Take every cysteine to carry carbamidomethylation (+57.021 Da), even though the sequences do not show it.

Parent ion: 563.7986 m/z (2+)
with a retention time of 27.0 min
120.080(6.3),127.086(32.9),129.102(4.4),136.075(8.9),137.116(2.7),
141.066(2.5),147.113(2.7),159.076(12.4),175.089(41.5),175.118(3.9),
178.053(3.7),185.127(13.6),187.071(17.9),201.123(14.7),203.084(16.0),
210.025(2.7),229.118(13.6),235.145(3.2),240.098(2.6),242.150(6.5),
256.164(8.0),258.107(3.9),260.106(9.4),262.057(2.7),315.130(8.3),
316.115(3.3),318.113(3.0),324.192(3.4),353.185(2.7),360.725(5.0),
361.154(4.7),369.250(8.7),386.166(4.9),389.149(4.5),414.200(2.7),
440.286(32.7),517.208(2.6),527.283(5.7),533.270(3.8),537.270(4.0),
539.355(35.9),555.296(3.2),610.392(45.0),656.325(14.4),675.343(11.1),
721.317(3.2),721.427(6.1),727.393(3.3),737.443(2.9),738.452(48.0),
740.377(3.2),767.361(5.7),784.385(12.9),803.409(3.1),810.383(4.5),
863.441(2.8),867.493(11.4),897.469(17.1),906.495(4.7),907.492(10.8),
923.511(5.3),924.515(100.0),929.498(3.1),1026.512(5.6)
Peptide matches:
  AMGEQAVALAR[Label:13C(6)15N(4)] (0.99)
Molecular formula: C40[13C]6H81N11[15N]4O15S
Monoisotopic mass: 1125.5840 Da
Matched intensity: 65%
Protein: Propionyl-CoA carboxylase alpha chain, mitochondrial (PCCA, P05165)
Species: Homo sapiens
Residues the ladder does not order: A1-M2
Matched peaks: 185.127 (y1); 256.164 (y2); 369.250 (y3); 440.286 (y4); 539.355 (y5); 610.392 (y6); 738.452 (y7); 867.493 (y8); 924.515 (y9); 203.084 (b2); 260.106 (b3); 389.149 (b4); 517.208 (b5); 721.427 (y7-NH3); 907.492 (y9-NH3); 175.089 (a2); 361.154 (a4); 159.076 (int GE-CO); 187.071 (int GE); 240.098 (int EQ-H2O); 242.150 (int AVA); 258.107 (int EQ); 315.130 (int GEQ); 318.113 (int MGE); 386.166 (int GEQA)

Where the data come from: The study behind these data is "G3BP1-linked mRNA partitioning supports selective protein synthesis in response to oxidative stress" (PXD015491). The sample is from Homo sapiens. Conditions of this sample: strain: PC-3; material: cells; extract: streptavidin pull-down of APEX-biotinylated proteins; silac mix: light empty-vector APEX control and heavy APEX-G3BP1. Enzyme used for proteolysis: trypsin. Instrument: Orbitrap Fusion Lumos, HCD.